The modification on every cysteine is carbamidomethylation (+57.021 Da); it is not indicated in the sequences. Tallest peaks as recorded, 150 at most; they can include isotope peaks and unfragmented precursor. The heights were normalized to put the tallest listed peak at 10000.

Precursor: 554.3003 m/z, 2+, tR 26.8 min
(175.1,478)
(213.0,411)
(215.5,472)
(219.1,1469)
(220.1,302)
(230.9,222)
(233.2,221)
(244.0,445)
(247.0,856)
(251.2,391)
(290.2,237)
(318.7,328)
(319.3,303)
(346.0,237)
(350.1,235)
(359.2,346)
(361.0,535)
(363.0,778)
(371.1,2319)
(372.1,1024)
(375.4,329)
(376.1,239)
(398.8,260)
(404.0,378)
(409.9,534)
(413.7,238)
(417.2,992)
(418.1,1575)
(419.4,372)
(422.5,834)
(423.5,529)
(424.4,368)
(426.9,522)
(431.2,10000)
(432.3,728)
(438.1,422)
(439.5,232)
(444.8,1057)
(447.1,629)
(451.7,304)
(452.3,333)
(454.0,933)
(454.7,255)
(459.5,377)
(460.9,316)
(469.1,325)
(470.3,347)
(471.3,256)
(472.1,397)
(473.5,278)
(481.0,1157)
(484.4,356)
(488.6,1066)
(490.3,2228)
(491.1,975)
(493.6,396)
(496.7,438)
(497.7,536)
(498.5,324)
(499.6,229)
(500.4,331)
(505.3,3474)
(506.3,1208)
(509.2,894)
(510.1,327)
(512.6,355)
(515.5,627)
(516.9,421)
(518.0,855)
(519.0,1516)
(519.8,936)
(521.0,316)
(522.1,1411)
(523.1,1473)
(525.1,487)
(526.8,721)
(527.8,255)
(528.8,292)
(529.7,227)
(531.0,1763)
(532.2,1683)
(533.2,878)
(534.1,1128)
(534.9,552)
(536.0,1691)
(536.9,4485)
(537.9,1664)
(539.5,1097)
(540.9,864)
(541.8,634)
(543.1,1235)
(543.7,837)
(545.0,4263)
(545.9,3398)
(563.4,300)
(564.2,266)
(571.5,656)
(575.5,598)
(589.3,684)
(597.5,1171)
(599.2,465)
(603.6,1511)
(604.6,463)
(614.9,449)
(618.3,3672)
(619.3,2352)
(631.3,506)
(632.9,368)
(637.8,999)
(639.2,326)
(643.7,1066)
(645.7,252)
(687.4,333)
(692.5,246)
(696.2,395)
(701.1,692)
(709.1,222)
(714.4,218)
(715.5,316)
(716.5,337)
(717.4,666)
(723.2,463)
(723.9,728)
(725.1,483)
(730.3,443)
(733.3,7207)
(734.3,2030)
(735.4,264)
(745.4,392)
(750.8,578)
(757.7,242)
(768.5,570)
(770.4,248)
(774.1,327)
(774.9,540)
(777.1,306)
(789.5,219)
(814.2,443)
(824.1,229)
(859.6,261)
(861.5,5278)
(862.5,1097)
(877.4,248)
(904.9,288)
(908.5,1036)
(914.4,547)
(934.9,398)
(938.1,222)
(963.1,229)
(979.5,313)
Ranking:
1. FVKDLSGGER [confident, 99%]
Formula: C48H78N14O16; Matched intensity: 35%; Bond coverage: 7 of 9; Observed mass: 1106.586 Da
Peak assignments: y1 = 175.1, a2 = 219.1, b3 = 375.4, y4 = 418.1, y8^2 = 431.2, y9^2 = 481.0, b4 = 490.3, b4+i = 491.1, y5 = 505.3, y5+i = 506.3, prec-H2O^2 = 545.0, y6 = 618.3, y7 = 733.3, y7+i = 734.3, y8 = 861.5, y8+i = 862.5

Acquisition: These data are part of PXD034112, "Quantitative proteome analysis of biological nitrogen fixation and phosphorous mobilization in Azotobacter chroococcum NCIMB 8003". Sample details: organism: Azotobacter chroococcum; strain: NCIMB 8003; material: cells. Proteolysis: trypsin. The instrument was Orbitrap Fusion, and the fragmentation method was CID. Fragment m/z values are accurate only to about 0.5.